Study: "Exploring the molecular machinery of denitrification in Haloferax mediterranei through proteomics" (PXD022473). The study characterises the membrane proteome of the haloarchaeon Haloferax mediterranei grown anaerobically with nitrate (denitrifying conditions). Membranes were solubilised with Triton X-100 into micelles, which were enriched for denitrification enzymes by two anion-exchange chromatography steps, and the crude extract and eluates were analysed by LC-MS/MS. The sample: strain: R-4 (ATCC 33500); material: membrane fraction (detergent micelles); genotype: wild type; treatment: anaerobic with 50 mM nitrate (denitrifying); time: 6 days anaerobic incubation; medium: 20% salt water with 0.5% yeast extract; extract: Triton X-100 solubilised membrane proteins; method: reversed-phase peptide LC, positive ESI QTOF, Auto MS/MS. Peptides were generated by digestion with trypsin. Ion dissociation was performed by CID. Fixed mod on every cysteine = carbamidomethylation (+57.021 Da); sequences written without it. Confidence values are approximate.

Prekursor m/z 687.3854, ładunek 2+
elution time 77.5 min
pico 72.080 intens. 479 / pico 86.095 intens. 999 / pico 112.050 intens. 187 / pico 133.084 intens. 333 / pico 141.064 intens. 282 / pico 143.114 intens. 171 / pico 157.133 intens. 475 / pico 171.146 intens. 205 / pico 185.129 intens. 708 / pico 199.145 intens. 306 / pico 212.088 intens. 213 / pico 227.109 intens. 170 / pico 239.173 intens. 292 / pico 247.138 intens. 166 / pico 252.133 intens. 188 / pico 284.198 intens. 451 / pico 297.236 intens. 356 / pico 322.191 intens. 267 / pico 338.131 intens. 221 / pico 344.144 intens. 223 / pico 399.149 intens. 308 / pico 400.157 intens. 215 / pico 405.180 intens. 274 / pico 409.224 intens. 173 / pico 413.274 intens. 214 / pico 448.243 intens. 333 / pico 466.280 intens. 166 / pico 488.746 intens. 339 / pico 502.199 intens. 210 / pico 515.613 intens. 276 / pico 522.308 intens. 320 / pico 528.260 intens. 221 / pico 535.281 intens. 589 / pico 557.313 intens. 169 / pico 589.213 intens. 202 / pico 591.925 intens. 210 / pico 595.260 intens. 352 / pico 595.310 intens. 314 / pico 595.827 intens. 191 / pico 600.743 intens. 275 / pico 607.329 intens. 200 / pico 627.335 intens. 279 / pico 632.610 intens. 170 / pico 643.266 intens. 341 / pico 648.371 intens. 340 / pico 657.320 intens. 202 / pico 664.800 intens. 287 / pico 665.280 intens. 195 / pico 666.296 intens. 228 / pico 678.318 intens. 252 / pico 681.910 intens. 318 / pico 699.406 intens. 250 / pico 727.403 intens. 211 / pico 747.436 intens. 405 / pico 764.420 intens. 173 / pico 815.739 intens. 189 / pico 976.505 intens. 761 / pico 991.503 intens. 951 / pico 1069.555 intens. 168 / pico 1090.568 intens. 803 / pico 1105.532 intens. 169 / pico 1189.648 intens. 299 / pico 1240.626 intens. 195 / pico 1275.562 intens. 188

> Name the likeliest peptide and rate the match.
LAVVDEVLSSSVR
Assignment confidence: secure, 99%

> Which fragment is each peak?
72.080 (immonium V) | 86.095 (immonium L/I) | 157.133 (a2) | 185.129 (b2) | 284.198 (b3) | 344.144 (internal VDE) | 448.243 (y4) | 535.281 (y5) | 627.335 (b6) | 648.371 (y6) | 747.436 (y7) | 991.503 (y9) | 1090.568 (y10) | 1189.648 (y11)

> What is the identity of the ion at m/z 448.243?
The peak at m/z 448.243 comes from y4, that is, the last 4 residues (SSVR), charge 1+.

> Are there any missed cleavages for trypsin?
No.

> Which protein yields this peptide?
ATP phosphoribosyltransferase (hisG, I3R0Z4), residues 168 to 180.

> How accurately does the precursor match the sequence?
0.0 ppm, based on a calculated m/z of 687.3854.